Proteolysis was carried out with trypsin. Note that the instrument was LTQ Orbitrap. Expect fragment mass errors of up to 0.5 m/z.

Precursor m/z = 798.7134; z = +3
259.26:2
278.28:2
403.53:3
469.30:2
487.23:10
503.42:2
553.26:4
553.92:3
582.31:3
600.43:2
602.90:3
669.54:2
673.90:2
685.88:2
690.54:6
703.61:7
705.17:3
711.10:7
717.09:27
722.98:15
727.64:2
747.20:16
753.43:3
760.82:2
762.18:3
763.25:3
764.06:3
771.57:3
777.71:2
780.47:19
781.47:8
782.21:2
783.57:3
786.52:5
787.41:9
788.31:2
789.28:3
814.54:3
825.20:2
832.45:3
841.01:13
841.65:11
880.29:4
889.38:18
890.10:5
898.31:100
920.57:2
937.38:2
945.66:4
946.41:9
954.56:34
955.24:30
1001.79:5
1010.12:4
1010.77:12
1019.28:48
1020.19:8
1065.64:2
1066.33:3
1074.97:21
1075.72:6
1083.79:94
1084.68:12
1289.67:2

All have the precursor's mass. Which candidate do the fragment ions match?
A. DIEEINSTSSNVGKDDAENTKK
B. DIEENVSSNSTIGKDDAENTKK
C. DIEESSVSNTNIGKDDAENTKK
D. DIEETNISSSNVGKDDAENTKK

A

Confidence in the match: very high
Peaks accounted for: 690.54 is y6; 920.57 is y8; 553.26 is y10^2; 602.90 is y11^2; 703.61 is y13^2; 747.20 is y14^2; 841.01 is y16^2; 898.31 is y17^2; 954.56 is y18^2; 1019.28 is y19^2; 1083.79 is y20^2; 722.98 is y20^3; 487.23 is b4; 600.43 is b5; 1289.67 is b12; 787.41 is y7-H2O; 582.31 is b5-H2O; 889.38 is y17-NH3^2 or y17-H2O^2; 1074.97 is y20-NH3^2 or y20-H2O^2; 788.31 is y7-H2O M+1